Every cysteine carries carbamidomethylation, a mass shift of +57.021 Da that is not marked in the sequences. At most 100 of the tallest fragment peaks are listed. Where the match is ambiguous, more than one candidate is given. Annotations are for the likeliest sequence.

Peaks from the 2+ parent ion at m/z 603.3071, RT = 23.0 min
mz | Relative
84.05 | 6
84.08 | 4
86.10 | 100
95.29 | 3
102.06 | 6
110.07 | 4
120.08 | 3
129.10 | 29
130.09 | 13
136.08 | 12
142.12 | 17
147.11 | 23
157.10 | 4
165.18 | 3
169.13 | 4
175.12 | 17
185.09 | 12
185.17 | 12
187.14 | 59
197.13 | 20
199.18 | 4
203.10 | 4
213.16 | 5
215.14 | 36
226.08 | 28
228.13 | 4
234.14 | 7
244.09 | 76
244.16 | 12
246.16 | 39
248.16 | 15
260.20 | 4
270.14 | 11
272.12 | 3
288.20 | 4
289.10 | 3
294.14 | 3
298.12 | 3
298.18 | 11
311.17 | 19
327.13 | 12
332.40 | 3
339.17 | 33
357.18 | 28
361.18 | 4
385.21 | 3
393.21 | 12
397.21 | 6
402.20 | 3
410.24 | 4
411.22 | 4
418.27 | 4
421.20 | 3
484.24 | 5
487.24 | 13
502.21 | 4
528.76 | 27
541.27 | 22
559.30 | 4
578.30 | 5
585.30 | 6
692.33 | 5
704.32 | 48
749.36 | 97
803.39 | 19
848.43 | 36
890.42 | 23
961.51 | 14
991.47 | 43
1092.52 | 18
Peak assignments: Imm-L/I (86.10), a2 (187.14), y6 (704.32), y9 (991.47), b2 (215.14), y1-H2O (129.10), y8 (890.42), y1 (147.11), y5 (541.27), b2-H2O (197.13), y7 (803.39), y10 (1092.52), y1-NH3 (130.09), y9-H2O^2 (487.24), Imm-Y (136.08), int(TT-H2O) (185.09), b3-H2O (298.18), y2 (234.14), y3 (397.21), y4 (484.24), int(TT) (203.10), Imm-K-NH3 (84.08), b4-H2O (385.21), y7^2 (402.20)
Suggested sequence: ITTSVYGSYSK (99%)
Modifications: none
Theoretical neutral mass: 1204.5976 Da
Precursor mass error: +1.7 ppm
Bonds covered: 10 of 10
Organism: Psylliodes chrysocephalus
Stretches of unproven order: none

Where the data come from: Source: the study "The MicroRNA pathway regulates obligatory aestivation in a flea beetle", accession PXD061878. Sample origin: Psylliodes chrysocephalus. Proteins were digested with trypsin. MS/MS on Q Exactive, fragmentation by HCD.